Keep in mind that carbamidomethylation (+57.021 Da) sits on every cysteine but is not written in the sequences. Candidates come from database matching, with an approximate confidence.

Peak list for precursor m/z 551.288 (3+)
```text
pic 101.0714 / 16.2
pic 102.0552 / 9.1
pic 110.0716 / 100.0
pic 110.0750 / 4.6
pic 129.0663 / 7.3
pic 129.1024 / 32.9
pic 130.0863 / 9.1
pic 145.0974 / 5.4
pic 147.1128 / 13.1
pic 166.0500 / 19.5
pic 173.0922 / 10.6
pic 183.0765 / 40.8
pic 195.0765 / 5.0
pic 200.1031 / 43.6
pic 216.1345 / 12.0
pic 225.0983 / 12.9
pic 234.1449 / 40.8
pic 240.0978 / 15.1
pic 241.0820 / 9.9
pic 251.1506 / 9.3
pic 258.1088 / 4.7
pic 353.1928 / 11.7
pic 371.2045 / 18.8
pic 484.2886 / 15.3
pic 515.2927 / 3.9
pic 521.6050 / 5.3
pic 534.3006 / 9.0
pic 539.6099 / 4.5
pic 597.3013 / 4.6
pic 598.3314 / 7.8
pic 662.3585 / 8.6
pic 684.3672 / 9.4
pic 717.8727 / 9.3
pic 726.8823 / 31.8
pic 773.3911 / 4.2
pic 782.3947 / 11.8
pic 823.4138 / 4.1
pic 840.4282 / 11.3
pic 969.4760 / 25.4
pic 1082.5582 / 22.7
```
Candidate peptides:
1) AQEQQQRVAELHSK	confident
Modifications: none
Formula: C68H114N24O24
Calculated mass: 1650.8438 Da
Backbone bonds with an ion: 9 of 13
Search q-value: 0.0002
Ions assigned: 101.0714 Imm-Q, 102.0552 Imm-E, 110.0716 Imm-H, 129.1024 y(1)-H2O, 130.0863 y(1)-NH3, 147.1128 y(1), 183.0765 b(2)-NH3, 200.1031 b(2), 216.1345 y(2)-H2O, 225.0983 HS internal, 234.1449 y(2), 240.0978 QE-H2O internal, 251.1506 LH internal, 258.1088 QE internal, 353.1928 y(3)-H2O, 371.2045 y(3), 484.2886 y(4), 534.3006 y(9)^2, 598.3314 y(10)^2, 662.3585 y(11)^2, 684.3672 y(6), 717.8727 y(12)-H2O^2, 726.8823 y(12)^2, 782.3947 y(13)-NH3^2

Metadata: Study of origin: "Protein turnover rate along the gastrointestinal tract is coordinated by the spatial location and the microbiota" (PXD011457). Source organism: Mus musculus. Conditions of this sample: treatment: germ-free. Digestion of the proteins employed trypsin. Fragmentation = HCD.